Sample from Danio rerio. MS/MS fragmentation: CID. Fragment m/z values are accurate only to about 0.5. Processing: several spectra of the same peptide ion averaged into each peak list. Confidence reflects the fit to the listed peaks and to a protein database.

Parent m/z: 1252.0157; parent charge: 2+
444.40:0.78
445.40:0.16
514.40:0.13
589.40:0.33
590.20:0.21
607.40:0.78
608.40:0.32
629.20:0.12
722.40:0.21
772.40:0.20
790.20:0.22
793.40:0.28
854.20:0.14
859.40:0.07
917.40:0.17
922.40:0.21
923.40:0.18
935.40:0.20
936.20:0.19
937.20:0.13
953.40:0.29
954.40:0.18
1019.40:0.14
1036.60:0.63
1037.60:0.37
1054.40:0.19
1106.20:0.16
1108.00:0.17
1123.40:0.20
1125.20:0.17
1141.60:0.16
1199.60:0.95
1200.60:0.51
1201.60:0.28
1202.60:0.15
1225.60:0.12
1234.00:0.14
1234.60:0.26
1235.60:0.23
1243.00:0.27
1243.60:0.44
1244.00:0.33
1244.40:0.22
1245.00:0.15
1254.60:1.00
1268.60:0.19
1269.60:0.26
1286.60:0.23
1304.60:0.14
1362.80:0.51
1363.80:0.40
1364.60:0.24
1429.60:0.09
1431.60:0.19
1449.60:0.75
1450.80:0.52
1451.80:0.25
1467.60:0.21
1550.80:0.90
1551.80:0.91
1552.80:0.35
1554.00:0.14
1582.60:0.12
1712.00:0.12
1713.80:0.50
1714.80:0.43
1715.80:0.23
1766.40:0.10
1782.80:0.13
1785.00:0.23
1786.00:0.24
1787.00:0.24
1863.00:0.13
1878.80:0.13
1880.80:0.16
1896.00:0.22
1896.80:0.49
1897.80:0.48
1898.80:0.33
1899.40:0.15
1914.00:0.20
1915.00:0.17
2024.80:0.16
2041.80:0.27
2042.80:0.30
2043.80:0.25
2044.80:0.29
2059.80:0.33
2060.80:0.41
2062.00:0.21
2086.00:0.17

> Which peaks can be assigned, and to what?
444.40 y4, 607.40 y5 +Y, 722.40 y6 +D, 793.40 y7 +A, 922.40 y8 +E, 1036.60 y9 +N, 1199.60 y10 +Y, 1362.80 y11 +Y, 1550.80 y13 +TS, 1713.80 y14 +Y, 1785.00 y15 +A, 1914.00 y16 +E, 2086.00 y18 +GD, 1108.00 y19^2 +E, 790.20 b8, 953.40 b9 +Y, 1054.40 b10 +T, 1141.60 b11 +S, 1304.60 b12 +Y, 1467.60 b13 +Y, 1896.80 b17, 2059.80 b18 +Y, 589.40 y5-H2O, 772.40 b8-H2O, 935.40 b9-H2O, 1123.40 b11-H2O, 1286.60 b12-H2O, 1878.80 b17-H2O, 2041.80 b18-H2O, 1449.60 y12 or b13-H2O, 1243.00 parent-H2O^2, 445.40 y4+i, 608.40 y5+i, 954.40 b9+i, 1037.60 y9+i, 1200.60 y10+i, 1363.80 y11+i, 1551.80 y13+i, 1714.80 y14+i, 1786.00 y15+i, 1897.80 b17+i, 1915.00 y16+i, 2042.80 b18-H2O+i, 2060.80 b18+i

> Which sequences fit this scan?
#1 GC(+57.02)AEGDEAYTSYYNEADYPVTK - 99%

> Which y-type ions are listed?
y4, y5, y6, y7, y8, y9, y10, y11, y13, y14, y15, y16, y18 and y19.

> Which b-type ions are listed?
b8, b9, b10, b11, b12, b13, b17 and b18.

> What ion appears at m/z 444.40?
The annotation at m/z 444.40 is y4, which stands for the last 4 residues (PVTK), charge 1+.